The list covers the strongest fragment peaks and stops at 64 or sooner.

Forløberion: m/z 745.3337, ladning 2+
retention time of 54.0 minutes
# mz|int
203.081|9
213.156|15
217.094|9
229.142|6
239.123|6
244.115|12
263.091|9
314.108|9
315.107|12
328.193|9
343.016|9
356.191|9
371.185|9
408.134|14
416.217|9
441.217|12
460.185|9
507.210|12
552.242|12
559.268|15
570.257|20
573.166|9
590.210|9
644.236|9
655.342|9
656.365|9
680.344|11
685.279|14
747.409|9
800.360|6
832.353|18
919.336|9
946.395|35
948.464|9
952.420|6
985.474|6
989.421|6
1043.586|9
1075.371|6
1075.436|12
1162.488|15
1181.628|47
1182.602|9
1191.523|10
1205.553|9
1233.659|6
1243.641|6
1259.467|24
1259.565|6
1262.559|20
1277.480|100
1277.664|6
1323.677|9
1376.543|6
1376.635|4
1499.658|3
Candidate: LVDSENFDEYMK
Match confidence: 99%
Theoretical neutral mass: 1488.6443 Da; Matched intensity: 42%; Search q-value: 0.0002; From protein: Fatty acid binding protein 7, brain, b (GSONMT00072181001, G9HXN8); Position in protein: 11-22; Species: Oncorhynchus mykiss; Observed mass: 1488.653 Da
Peak annotations: b2 at 213.156 | b3 at 328.193 | y3 at 441.217 | y4-H2O at 552.242 | y4 at 570.257 | y5 at 685.279 | y6 at 832.353 | y7 at 946.395 | y8 at 1075.436 | y9 at 1162.488 | y10-H2O at 1259.467 | y10 at 1277.480 | y11 at 1376.543

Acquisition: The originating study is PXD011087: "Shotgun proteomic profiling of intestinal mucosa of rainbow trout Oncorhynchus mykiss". Source organism: Oncorhynchus mykiss. Sample conditions: material: posterior intestinal mucosa; treatment: Yersinia ruckeri biotype 2 (A7959-11) bath exposure; time: 3 days post exposure; extract: FASP tryptic digest. The proteins were cleaved with trypsin. The instrument in this experiment was TripleTOF 5600.